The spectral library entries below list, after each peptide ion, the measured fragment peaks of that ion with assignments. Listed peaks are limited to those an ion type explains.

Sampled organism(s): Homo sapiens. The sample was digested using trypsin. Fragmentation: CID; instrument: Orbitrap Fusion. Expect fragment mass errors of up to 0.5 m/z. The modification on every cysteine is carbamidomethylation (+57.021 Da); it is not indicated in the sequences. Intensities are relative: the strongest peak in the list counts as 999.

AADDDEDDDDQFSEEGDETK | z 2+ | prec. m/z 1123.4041
377.20 294 y3
549.12 845 y5
678.37 666 y6
807.59 999 y7
829.26 406 b8-H2O
879.76 852 y15++
894.40 858 y8
962.36 438 b9
1041.36 704 y9
1077.37 577 b10
1169.53 659 y10
1205.52 448 b11
Chance of being right: 0.99

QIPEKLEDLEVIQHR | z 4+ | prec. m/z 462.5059
214.23 126 a2
242.24 42 b2
312.16 89 y2
440.23 226 y3
441.24 83 y3 M+1
447.85 72 y7++
450.14 67 b4-H2O
458.40 640 parent-H2O++++
536.27 999 y13+++ or y4-NH3
553.34 210 y4
579.40 75 b5-NH3
626.49 79 y10++
652.41 101 y5
653.43 51 y5 M+1
690.63 125 y11++
755.09 43 y12++
781.47 39 y6
Chance of being right: 0.99